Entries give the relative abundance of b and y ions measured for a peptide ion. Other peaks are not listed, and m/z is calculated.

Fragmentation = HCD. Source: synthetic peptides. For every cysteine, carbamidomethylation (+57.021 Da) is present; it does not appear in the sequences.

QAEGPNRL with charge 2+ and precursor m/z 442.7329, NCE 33
132.102: 0.020 (y1)
200.103: 0.080 (b2)
250.153: 0.180 (y4^2)
278.664: 0.070 (y5^2)
288.203: 0.100 (y2)
329.146: 0.040 (b3)
377.186: 0.430 (b7^2)
402.246: 0.140 (y3)
499.299: 0.410 (y4)
556.320: 1.000 (y5)
685.363: 0.640 (y6)
756.400: 0.180 (y7)

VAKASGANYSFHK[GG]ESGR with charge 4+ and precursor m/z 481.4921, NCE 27
171.113: 0.080 (b2)
175.119: 0.020 (y1)
232.140: 0.020 (y2)
257.653: 0.020 (b6^2)
293.171: 0.050 (b7^2)
319.172: 0.090 (y3)
345.680: 0.030 (y5^2)
350.193: 0.050 (b8^2)
370.245: 0.020 (b4)
408.863: 0.100 (y9^3)
414.210: 0.240 (y6^2)
431.725: 0.020 (b9^2)
446.878: 0.040 (y10^3)
487.744: 0.280 (y7^2)
514.298: 0.120 (b6)
531.260: 1.000 (y8^2)
584.952: 0.310 (y15^3)
608.631: 0.510 (y16^3)
612.791: 0.740 (y9^2)
669.813: 0.350 (y10^2)
690.353: 0.160 (y5)
699.378: 0.250 (b8)
705.331: 0.020 (y11^2)
733.842: 0.070 (y12^2)
777.358: 0.140 (y13^2)
812.877: 0.260 (y14^2)
827.412: 0.080 (y6)
974.480: 0.020 (y7)
1061.512: 0.020 (y8)

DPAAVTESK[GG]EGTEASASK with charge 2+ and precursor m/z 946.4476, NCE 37
147.113: 0.060 (y1)
213.087: 0.380 (b2)
234.145: 0.170 (y2)
284.124: 1.000 (b3)
305.182: 0.130 (y3)
355.161: 0.820 (b4)
392.214: 0.180 (y4)
454.230: 0.160 (b5)
463.251: 0.130 (y5)
555.277: 0.070 (b6)
592.294: 0.080 (y6)
693.341: 0.080 (y7)
750.363: 0.310 (y8)
879.405: 0.230 (y9)
1121.543: 0.080 (y10)
1208.575: 0.230 (y11)
1337.618: 0.080 (y12)
1438.666: 0.210 (y13)
1537.734: 0.090 (y14)

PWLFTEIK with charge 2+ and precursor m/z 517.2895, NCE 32
147.113: 0.220 (y1)
260.197: 0.350 (y2)
284.139: 0.780 (b2)
389.239: 0.070 (y3)
397.223: 0.180 (b3)
490.287: 0.200 (y4)
544.292: 0.050 (b4)
637.356: 0.430 (y5)
645.340: 0.030 (b5)
750.440: 1.000 (y6)
774.382: 0.080 (b6)
936.519: 0.630 (y7)

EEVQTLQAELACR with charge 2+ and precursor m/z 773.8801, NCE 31
175.119: 0.080 (y1)
259.092: 0.540 (b2)
335.150: 0.130 (y2)
358.161: 0.140 (b3)
406.187: 0.240 (y3)
424.208: 0.010 (y7^2)
486.219: 0.050 (b4)
519.271: 0.280 (y4)
587.267: 0.080 (b5)
595.303: 0.030 (y10^2)
644.838: 0.010 (y11^2)
648.313: 0.320 (y5)
700.351: 0.040 (b6)
719.350: 0.730 (y6)
828.410: 0.010 (b7)
847.409: 1.000 (y7)
899.447: 0.020 (b8)
960.493: 0.700 (y8)
1028.490: 0.010 (b9)
1061.541: 0.900 (y9)
1189.599: 0.420 (y10)
1288.668: 0.090 (y11)

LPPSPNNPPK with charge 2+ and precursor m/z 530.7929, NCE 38
147.113: 0.080 (y1)
211.144: 0.260 (b2)
244.166: 0.160 (y2)
333.682: 0.080 (y6^2)
341.218: 0.780 (y3)
377.198: 0.030 (y7^2)
425.725: 0.290 (y8^2)
455.261: 0.100 (y4)
474.251: 0.890 (y9^2)
569.304: 0.040 (y5)
666.357: 0.570 (y6)
753.389: 0.230 (y7)
850.442: 1.000 (y8)
947.495: 0.050 (y9)

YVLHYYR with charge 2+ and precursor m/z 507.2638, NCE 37
175.119: 0.350 (y1)
263.139: 0.280 (b2)
319.656: 1.000 (y4^2)
338.182: 0.200 (y2)
376.198: 0.150 (y5^2)
425.732: 0.030 (y6^2)
501.246: 0.880 (y3)
513.282: 0.020 (b4)
638.305: 0.750 (y4)
751.389: 0.810 (y5)
850.457: 0.120 (y6)